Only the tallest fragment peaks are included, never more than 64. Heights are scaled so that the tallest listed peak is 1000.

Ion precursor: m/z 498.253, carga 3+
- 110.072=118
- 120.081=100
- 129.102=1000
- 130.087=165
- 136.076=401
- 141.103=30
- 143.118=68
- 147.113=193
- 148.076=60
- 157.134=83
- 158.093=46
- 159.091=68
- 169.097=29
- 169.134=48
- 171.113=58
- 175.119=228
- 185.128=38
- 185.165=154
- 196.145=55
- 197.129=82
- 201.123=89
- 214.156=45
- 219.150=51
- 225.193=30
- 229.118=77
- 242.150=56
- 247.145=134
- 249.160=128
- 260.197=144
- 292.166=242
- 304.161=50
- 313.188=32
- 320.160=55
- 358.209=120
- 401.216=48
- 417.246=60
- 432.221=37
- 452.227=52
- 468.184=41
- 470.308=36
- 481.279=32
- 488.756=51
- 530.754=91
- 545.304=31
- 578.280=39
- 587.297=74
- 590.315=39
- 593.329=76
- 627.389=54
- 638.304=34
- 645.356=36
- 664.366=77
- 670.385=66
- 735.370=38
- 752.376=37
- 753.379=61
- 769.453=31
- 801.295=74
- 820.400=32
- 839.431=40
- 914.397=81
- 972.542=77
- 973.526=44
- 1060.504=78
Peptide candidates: {"(+57.02)-VYLGSDHAGFELK": "70%"}
Observed mass: 1491.737 Da
Peak assignments: 110.07 -> imm(H), 120.08 -> imm(F), 129.10 -> a1, 130.09 -> y1-NH3, 136.08 -> imm(Y), 143.12 -> int(LG-CO), 147.11 -> y1, 171.11 -> int(LG), 260.20 -> y2, 292.17 -> a2, 320.16 -> b2, 401.22 -> y7(2+), 530.75 -> y10(2+), 587.30 -> y11(2+), 593.33 -> y5, 664.37 -> y6, 1060.50 -> y10

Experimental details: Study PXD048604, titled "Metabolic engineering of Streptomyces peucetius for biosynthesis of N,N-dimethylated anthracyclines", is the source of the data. Origin (species): Streptomyces peucetius subsp. caesius. The peptides come from proteins digested with trypsin. The instrument was Q Exactive HF, and the fragmentation method was HCD.